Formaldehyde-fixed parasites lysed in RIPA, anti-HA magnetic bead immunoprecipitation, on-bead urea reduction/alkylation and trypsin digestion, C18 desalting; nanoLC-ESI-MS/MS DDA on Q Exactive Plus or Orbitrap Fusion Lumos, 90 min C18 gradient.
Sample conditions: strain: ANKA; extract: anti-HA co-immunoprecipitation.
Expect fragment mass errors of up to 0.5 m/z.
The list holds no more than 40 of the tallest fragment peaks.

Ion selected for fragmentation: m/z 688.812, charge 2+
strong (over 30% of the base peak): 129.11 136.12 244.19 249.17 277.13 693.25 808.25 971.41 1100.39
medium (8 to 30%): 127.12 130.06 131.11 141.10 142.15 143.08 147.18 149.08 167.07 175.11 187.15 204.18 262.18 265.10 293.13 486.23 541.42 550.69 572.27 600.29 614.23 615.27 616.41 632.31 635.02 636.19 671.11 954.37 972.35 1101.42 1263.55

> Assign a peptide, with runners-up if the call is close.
{"LYEYDTC[Carbamidomethyl]REK": "near certain, 99%"}

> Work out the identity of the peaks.
| m/z | ion |
|---|---|
| 129.11 | y1-H2O |
| 136.12 | immonium Y |
| 147.18 | y1 |
| 249.17 | a2 |
| 277.13 | b2 |
| 486.23 | y7(2+) |
| 550.69 | y8(2+) |
| 632.31 | y9(2+) |
| 693.25 | y5 |
| 808.25 | y6 |
| 954.37 | y7-NH3 |
| 971.41 | y7 |
| 972.35 | y7+i |
| 1100.39 | y8 |
| 1263.55 | y9 |